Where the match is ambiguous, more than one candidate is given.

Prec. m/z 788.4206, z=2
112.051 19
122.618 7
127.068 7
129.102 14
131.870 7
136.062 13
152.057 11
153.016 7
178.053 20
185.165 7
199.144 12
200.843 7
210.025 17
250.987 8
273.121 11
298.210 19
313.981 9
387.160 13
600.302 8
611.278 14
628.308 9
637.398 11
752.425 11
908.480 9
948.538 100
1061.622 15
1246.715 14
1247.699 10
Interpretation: AGNSGQIPVDYTLIK
Chance of being right: 0.90
Mods: none | Formula: C70H114N18O23 | Error: -2.4 ppm | Cleavages seen: 6 of 14 | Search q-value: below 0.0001 | Measured neutral mass: 1574.827 Da
Peak annotations: 637.398 -> y(5), 752.425 -> y(6), 948.538 -> y(8), 1061.622 -> y(9), 1246.715 -> y(11), 387.160 -> b(5), 628.308 -> b(7), 129.102 -> y(1)-H2O, 611.278 -> b(7)-NH3, 273.121 -> int(SGQ)

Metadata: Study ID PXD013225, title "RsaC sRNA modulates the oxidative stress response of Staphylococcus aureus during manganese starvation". Sampled organism(s): Staphylococcus aureus. The study examines how the atypical small RNA RsaC of Staphylococcus aureus controls the oxidative stress response, manganese import and nutritional immunity. Label-free proteomics compared cytoplasmic proteins of tested strains grown for 6 h in BHI or in manganese-depleted (chelex-treated) BHI with or without added MnCl2. Sample conditions: material: cytoplasmic proteins; method: label-free nanoLC-MS/MS. Digest: trypsin.